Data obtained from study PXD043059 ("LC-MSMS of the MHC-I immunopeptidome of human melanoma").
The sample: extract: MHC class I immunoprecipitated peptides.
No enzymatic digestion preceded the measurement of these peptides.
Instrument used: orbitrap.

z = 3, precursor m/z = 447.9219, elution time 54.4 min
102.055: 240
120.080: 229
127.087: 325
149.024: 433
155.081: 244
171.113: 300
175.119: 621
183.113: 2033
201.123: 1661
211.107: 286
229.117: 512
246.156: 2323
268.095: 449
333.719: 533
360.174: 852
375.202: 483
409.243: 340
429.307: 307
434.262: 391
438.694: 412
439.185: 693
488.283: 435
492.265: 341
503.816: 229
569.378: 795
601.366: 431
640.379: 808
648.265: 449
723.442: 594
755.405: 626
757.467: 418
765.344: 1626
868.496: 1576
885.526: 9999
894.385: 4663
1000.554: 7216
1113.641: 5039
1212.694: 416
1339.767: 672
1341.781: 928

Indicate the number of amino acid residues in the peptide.
Its length is 11 residues.

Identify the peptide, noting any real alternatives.
EVIDQRLIEAR
Reliability: high
Other candidates: nothing close

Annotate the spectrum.
885.526,y7
1000.554,y8
1113.641,y9
246.156,y2
201.123,a2
868.496,y7-17
175.119,y1
229.117,b2
375.202,y3
488.283,y4
601.366,y5
757.467,y6
434.262,y7-18^2+
492.265,y8-17^2+
211.107,b2-18
102.055,a1